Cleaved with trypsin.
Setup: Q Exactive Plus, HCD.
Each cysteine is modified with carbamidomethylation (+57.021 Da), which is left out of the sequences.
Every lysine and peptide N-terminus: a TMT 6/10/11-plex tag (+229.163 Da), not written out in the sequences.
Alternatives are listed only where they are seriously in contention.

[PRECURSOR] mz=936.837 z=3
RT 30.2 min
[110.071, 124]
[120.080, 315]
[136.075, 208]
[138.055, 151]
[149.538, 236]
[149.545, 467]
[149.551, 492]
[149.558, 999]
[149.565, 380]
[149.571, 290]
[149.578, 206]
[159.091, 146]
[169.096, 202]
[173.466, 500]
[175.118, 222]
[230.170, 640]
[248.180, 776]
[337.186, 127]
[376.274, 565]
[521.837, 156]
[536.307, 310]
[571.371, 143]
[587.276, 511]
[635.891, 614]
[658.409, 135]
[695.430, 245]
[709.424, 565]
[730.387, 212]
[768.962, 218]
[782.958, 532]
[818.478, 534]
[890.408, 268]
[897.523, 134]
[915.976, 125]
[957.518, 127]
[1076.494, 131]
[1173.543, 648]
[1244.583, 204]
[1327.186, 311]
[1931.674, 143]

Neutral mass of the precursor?
Neutral mass = 3 × (m/z − 1.00728) = 2807.489 Da.

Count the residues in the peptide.
The peptide is 18 residues long.

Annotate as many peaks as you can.
110.071 -> imm. H, 120.080 -> imm. F, 159.091 -> imm. W, 169.096 -> int AP, 230.170 -> whole tag, 337.186 -> y3^2, 376.274 -> y1, 521.837 -> b6^2, 536.307 -> y2, 571.371 -> b7^2, 587.276 -> y7^2, 635.891 -> b8^2, 709.424 -> b9^2, 730.387 -> y4, 782.958 -> b10^2, 818.478 -> b11^2, 890.408 -> y5, 1076.494 -> y6, 1173.543 -> y7, 1244.583 -> y8

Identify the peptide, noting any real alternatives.
SGKPTLVEFFAPWCGHCK [0.99]